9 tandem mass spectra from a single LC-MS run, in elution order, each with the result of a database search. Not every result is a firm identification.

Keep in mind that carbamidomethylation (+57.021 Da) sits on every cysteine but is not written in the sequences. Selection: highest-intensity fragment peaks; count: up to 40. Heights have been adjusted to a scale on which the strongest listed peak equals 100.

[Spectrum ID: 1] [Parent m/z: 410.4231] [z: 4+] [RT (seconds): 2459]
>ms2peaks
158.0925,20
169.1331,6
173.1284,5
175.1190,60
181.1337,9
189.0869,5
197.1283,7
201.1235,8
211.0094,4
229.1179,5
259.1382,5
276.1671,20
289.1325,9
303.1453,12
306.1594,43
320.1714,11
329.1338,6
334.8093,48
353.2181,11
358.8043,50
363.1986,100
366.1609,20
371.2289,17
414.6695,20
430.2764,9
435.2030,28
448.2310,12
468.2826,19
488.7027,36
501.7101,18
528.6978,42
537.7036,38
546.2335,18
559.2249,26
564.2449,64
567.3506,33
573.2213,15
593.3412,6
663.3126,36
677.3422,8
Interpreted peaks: 175.1190 [y1 +R], 276.1671 [y2 +T], 363.1986 [y3 +S], 320.1714 [b2 +YR], 448.2310 [b3 +Q], 414.6695 [b6++ +E[Cation:Ca]VN], 537.7036 [b8++ +MD], 573.2213 [b9++ +A], 158.0925 [y1-NH3], 259.1382 [y2-NH3], 303.1453 [b2-NH3], 528.6978 [b8-H2O++]
Candidate: YRQEVNMDAMSTR + a calcium ion in place of two protons (+37.947 Da) (site open)
Assignment confidence: 90%
Alternatives: n/a

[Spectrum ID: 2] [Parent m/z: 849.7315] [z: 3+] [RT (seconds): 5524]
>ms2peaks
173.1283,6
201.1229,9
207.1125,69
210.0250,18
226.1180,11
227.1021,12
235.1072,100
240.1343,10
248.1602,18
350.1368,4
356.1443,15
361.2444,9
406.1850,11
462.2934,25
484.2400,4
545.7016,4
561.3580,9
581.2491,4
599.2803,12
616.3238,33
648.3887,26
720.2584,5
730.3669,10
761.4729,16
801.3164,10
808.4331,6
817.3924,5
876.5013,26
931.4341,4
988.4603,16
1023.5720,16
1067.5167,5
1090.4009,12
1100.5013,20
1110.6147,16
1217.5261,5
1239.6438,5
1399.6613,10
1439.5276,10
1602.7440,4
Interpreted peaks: 248.1602 [y2 +TK], 361.2444 [y3 +L], 462.2934 [y4 +T], 561.3580 [y5 +V], 648.3887 [y6 +S], 761.4729 [y7 +L], 876.5013 [y8 +D], 1023.5720 [y9 +F], 1110.6147 [y10 +S], 1239.6438 [y11 +E], 1399.6613 [y12 +C], 1100.5013 [y19++], 235.1072 [b2 +YA], 207.1125 [a2], 173.1283 [int. LS-CO], 201.1229 [int. LS], 227.1021 [int. PE], 350.1368 [int. SFD], 356.1443 [int. PEE], 484.2400 [int. PEEK]
Candidate: YALPEEKDSDCESFDLSVTLTK
Assignment confidence: 99%
Alternatives: n/a
Mods: only the fixed ones
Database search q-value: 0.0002
Peptide ends: one end was not made by the enzyme

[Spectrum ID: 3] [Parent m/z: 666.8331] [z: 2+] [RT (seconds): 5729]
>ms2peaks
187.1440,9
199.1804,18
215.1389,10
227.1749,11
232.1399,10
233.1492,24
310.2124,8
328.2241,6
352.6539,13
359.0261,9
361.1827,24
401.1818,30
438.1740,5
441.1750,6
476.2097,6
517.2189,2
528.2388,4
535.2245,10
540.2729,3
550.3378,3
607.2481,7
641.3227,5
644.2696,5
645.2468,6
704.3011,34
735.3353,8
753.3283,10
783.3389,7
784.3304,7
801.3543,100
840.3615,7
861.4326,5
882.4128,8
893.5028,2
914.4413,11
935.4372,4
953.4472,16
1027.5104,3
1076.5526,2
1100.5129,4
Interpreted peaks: 233.1492 [y2 +TL], 735.3353 [b7], 882.4128 [b8 +F], 953.4472 [b9 +A], 1100.5129 [b10 +F], 215.1389 [y2-H2O], 935.4372 [b9-H2O]
Candidate: LSPHNADFAFTL
Assignment confidence: 85%
Alternatives: n/a
Mods: none
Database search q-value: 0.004
Peptide ends: one end was not made by the enzyme

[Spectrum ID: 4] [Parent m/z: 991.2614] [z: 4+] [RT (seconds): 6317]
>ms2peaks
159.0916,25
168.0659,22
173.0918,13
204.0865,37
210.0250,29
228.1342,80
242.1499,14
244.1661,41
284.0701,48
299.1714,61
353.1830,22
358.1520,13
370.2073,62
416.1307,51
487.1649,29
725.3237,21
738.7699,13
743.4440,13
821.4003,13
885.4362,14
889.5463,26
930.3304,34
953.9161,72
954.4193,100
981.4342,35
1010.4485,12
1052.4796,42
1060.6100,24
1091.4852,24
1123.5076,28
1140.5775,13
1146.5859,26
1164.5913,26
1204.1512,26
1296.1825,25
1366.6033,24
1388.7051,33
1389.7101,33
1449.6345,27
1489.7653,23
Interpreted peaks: 889.5463 [y8], 1060.6100 [y10 +GN], 1296.1825 [y24++], 1388.7051 [y26++ +GQ], 1164.5913 [y33+++], 228.1342 [b2 +VQ], 299.1714 [b3 +A], 370.2073 [b4 +A], 353.1830 [b4-NH3], 242.1499 [int. AAV]
Candidate: VQAAVGPMTESLGQGQGQAAKDYIEELQGNPKFLSAVK with an M+2 precursor
Assignment confidence: 55%
Alternatives: n/a

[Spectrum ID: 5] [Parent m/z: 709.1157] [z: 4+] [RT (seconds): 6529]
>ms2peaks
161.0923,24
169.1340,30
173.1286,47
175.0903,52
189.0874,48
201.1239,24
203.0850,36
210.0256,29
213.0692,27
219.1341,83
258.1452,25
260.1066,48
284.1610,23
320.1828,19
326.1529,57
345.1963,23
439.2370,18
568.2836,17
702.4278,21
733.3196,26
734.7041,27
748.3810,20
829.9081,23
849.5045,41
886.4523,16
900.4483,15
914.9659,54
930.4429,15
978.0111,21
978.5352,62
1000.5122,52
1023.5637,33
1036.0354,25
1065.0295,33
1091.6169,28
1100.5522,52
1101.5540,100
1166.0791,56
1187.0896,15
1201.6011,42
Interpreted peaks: 219.1341 [y2 +SI], 320.1828 [y3 +T], 1036.0354 [y18++], 203.0850 [b2 +MA], 260.1066 [b3 +G], 900.4483 [b9], 201.1239 [y2-H2O], 175.0903 [a2], 258.1452 [int. VGT]
Candidate: MAGLGLYGHYVRPHVGTYLDEAITSI
Assignment confidence: 90%
Alternatives: n/a
Mods: none
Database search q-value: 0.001
Peptide ends: one end was not made by the enzyme

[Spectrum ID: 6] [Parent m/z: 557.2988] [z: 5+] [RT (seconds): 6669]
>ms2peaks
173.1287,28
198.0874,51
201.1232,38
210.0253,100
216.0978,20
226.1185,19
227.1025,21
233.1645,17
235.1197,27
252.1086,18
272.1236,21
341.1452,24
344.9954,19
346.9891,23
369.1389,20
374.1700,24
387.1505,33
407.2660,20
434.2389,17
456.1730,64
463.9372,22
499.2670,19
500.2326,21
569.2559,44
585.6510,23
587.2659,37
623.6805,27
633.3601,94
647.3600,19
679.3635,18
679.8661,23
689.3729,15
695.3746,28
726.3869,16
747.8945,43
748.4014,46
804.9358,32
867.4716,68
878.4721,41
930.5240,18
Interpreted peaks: 407.2660 [y3 +FLK], 633.3601 [y5 +PE], 867.4716 [y7 +PH], 434.2389 [y7++], 679.3635 [y11++], 747.8945 [y12++ +H], 585.6510 [y14+++ +FL], 272.1236 [b3 +N[Deamidated]GV], 387.1505 [b4 +D], 500.2326 [b5 +L], 587.2659 [b6 +S], 369.1389 [b4-H2O], 569.2559 [b6-H2O], 198.0874 [int. GSA-H2O], 216.0978 [int. GSA], 374.1700 [int. PEF], 679.8661 [y11++ iso1], 748.4014 [y12++ iso1]
Candidate: N[Deamidated]GVDLSIGSALFLHNTFKPHPEFLK
Assignment confidence: 75%
Alternatives: NGVDLSIGSALFLHN[Deamidated]TFKPHPEFLK - 10%

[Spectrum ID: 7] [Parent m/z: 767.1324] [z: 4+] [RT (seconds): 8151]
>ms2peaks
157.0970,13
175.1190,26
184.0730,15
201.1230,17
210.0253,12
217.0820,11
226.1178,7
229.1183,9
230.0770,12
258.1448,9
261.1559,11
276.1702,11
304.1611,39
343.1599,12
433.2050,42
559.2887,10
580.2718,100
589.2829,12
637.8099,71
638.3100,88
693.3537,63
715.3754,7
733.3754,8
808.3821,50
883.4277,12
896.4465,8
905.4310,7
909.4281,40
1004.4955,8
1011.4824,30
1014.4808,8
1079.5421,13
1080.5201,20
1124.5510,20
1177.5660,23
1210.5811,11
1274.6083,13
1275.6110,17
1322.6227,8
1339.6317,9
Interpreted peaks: 175.1190 [y1 +R], 304.1611 [y2 +E], 433.2050 [y3 +E], 580.2718 [y4 +F], 693.3537 [y5 +L], 808.3821 [y6 +D], 909.4281 [y7 +T], 1079.5421 [y9 +GL], 276.1702 [b2 +FK], 733.3754 [b6], 896.4465 [b7 +Y], 1011.4824 [b8 +D], 1124.5510 [b9 +L], 1004.4955 [y8-H2O], 715.3754 [b6-H2O], 201.1230 [int. DL-CO], 217.0820 [int. TD], 229.1183 [int. DL], 230.0770 [int. DN], 258.1448 [int. KE], 343.1599 [int. IDN]
Candidate: FKLEQSYDLIDNLKEM[Oxidation]GLTDLFEER with an M+3 precursor
Assignment confidence: 90%
Alternatives: FKLEQSYDLIDN[Deamidated]LKEM[Oxidation]GLTDLFEER with an M+2 precursor - 5%
Mods: oxidation on M16
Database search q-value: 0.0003

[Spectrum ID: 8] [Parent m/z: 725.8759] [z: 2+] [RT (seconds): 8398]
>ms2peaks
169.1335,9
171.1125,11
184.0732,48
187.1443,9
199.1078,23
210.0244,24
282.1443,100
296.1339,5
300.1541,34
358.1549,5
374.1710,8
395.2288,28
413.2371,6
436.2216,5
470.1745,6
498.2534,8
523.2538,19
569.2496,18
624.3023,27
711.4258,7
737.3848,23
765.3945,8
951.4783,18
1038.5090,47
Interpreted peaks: 436.2216 [y4], 523.2538 [y5 +S], 624.3023 [y6 +T], 737.3848 [y7 +I], 951.4783 [y9 +DV], 1038.5090 [y10 +S], 199.1078 [b2 +[Formyl]-AV], 300.1541 [b3 +T], 413.2371 [b4 +I], 282.1443 [b3-H2O], 395.2288 [b4-H2O], 171.1125 [a2]
Candidate: [Formyl]-AVTISDVITSMASK
Assignment confidence: 85%
Alternatives: n/a
Mods: formylation on the N-terminus
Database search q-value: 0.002

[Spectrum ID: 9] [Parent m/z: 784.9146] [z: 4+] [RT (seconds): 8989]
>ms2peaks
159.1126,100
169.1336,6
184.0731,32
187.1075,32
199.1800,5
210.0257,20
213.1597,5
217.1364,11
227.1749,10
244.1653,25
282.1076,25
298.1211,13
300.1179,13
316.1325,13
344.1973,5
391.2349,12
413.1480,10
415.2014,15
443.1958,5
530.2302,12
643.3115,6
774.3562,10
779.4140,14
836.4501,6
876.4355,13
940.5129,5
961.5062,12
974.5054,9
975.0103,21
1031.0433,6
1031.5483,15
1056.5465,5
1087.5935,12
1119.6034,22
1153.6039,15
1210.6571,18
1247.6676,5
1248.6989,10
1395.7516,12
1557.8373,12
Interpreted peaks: 244.1653 [y2 +PK], 391.2349 [y3 +F], 1119.6034 [y9], 1247.6676 [y10 +K], 1557.8373 [y12 +YF], 779.4140 [y12++], 974.5054 [y15++ +NYL], 1031.0433 [y16++ +L], 1087.5935 [y17++ +L], 187.1075 [b2 +SV], 159.1126 [a2], 199.1800 [int. LL-CO], 213.1597 [int. VL], 227.1749 [int. LL], 282.1076 [int. DPS-H2O], 298.1211 [int. PSM-H2O], 300.1179 [int. DPS], 316.1325 [int. PSM], 344.1973 [int. MVL], 415.2014 [int. PSMV], 975.0103 [y15++ iso1], 1031.5483 [y16++ iso1]
Candidate: SVDPSMVLMLLNYLYFKGTWQQKFPK with an M+3 precursor
Assignment confidence: 90%
Alternatives: n/a
Mods: none
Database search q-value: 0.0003

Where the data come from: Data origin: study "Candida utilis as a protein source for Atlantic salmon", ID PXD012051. The biological material was derived from Salmo salar. Atlantic salmon were fed a fishmeal control diet or diets with soybean meal and/or Candida utilis yeast to study distal intestine responses and plasma proteome changes. Plasma from four fish per diet (fishmeal, soybean meal, soybean meal plus 200 g/kg C. utilis, fishmeal plus 200 g/kg C. utilis) was sampled after 30 days of feeding and analysed by label-free proteomics. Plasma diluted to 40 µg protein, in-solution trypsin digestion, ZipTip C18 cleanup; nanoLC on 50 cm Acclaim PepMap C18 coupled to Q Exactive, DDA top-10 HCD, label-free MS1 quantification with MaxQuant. Conditions of this sample: material: blood plasma. The protease used was trypsin. The peptides were measured on Q Exactive.